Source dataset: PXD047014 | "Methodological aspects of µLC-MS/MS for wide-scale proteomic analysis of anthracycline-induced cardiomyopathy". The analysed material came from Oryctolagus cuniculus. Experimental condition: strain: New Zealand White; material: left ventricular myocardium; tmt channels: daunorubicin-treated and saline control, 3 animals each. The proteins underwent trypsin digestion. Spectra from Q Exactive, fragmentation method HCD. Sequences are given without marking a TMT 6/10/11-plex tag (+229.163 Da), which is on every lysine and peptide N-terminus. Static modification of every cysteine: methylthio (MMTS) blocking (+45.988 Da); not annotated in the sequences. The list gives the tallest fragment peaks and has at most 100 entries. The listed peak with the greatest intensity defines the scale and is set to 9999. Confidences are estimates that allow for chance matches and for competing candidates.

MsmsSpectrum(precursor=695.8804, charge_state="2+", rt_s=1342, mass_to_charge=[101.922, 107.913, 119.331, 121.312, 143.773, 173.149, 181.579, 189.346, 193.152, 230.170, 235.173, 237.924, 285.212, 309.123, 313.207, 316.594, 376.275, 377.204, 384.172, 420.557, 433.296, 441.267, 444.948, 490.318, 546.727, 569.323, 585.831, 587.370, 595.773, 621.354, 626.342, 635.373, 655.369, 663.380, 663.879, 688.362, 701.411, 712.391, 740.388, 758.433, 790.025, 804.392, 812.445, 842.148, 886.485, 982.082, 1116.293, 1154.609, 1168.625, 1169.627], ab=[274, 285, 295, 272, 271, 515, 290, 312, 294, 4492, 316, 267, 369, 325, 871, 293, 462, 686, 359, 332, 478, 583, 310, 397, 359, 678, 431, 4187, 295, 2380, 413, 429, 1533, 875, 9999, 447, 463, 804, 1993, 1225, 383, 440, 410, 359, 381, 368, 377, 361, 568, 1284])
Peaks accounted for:
| m/z | ion |
|---|---|
| 230.170 | tag ion |
| 376.275 | y1 |
| 377.204 | b1 |
| 433.296 | y2 |
| 441.267 | b2-CH4SO |
| 490.318 | y3 |
| 569.323 | b3-CH4SO |
| 587.370 | y4 |
| 626.342 | b4-CH4SO |
| 663.879 | precursor-CH4SO++ |
| 701.411 | y5 |
| 740.388 | b5-CH4SO |
| 758.433 | y6 |
| 804.392 | b5 |
| 886.485 | y7 |
Likeliest peptide: M[+15.9949]QQGNPGGK
Reliability: 99%
Molecular formula: C52[13C]8H101N15[15N]2O18S | Monoisotopic mass: 1389.7440 Da | Intensity explained: 60% | Backbone bonds with an ion: 8 of 8 | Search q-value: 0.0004 | Organism: Oryctolagus cuniculus | Precursor neutral mass: 1389.746 Da